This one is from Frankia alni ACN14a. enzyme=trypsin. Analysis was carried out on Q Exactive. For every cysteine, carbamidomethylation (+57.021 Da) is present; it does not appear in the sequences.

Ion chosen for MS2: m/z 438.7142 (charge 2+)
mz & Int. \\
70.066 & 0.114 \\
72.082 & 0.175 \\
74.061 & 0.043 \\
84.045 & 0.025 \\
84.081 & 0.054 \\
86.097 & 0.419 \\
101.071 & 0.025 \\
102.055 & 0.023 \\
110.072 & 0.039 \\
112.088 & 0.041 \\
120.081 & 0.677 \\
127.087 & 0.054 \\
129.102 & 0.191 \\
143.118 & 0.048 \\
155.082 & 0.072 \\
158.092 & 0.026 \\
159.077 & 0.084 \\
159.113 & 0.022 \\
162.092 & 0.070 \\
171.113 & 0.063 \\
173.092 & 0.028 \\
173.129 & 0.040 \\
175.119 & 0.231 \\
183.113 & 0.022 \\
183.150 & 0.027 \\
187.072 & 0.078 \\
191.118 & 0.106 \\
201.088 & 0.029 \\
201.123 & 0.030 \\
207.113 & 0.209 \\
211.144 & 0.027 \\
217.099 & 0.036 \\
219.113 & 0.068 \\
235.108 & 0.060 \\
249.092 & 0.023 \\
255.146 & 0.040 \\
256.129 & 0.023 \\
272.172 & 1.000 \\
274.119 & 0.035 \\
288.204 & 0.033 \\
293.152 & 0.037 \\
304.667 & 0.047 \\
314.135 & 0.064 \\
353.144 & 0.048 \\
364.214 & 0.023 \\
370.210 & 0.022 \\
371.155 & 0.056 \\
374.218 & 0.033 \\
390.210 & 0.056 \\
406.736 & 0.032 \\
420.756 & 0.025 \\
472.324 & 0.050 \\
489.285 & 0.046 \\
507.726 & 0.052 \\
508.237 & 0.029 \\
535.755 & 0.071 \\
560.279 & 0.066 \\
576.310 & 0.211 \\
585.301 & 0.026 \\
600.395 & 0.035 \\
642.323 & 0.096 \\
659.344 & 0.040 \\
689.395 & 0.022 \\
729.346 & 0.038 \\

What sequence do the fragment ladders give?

The precursor is at m/z 438.7142, its charge is 2+, and its neutral mass is 875.414 Da.

y ladder, starting at 19.018 for water plus a proton, read from the C-terminus:
y1 175.119: +156.101 = R
y2 272.172: +97.053 = P
y? 585.301: +313.129 = a stretch of undetermined residues
y? 642.323: +57.022 = G
y? 729.346: +87.023 = S
Delta mass, final y ion to intact peptide (MH+): 147.08 = F

These singly charged ions give only part of the sequence: FSG[313.129 Da]PR.

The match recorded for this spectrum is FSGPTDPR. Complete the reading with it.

313.129: PTD, 313.127 by calculation
The whole peptide comes to 875.414 Da, against 875.414 measured.

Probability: 99%
Peaks accounted for: 272.172 is y2, 120.081 is immonium F, 175.119 is y1, 207.113 is a2, 70.066 is immonium P, 642.323 is y6, 155.082 is int(GP), 314.135 is int(PTD), 235.108 is b2, 371.155 is int(GPTD), 127.087 is int(GP-CO), 74.061 is immonium T, 112.088 is immonium R-NH3, 255.146 is y2-NH3, 729.346 is y7, 293.152 is y5^2, 217.099 is b2-H2O, 274.119 is b3-H2O, 158.092 is y1-NH3, 585.301 is y5, 256.129 is int(GPT)